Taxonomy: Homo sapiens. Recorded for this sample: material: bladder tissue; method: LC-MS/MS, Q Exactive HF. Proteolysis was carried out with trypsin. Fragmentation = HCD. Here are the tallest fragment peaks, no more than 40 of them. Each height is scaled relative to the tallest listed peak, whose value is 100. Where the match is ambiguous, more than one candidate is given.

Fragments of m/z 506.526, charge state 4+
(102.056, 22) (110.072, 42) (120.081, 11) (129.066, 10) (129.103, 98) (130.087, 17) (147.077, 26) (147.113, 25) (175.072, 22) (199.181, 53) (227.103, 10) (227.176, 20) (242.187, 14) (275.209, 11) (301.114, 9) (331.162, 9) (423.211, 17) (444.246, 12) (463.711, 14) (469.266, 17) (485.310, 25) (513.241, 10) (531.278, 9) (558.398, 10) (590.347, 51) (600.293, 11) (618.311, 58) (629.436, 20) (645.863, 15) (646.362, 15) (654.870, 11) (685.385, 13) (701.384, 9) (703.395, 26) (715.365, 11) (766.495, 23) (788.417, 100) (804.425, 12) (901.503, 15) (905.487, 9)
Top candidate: SSLKSDPEGENIHAGLLKK, 99%
Elemental formula: C87H147N25O30
Calculated mass: 2022.0746 Da
Bonds covered: 10 of 18
From protein: Pyridoxal-dependent decarboxylase domain-containing protein 1 (PDXDC1, Q6P996)
Organism: Homo sapiens
Annotated peaks:
imm(E)	102.06
imm(H)	110.07
internal-AG	129.07
y1-H2O	129.10
y1-NH3	130.09
a2	147.08
y1	147.11
b2	175.07
internal-LL-CO	199.18
internal-PE	227.10
internal-LL	227.18
internal-LK	242.19
y2	275.21
internal-GEN	301.11
internal-KSD	331.16
internal-LKSD	444.25
y13+++	469.27
y5	558.40
y11++	590.35
b6	618.31
y6	629.44
y12-H2O++	645.86
y12-H2O++ M+1	646.36
y12++	654.87
y13++	703.40
b7	715.37
y7	766.50
y15++	804.43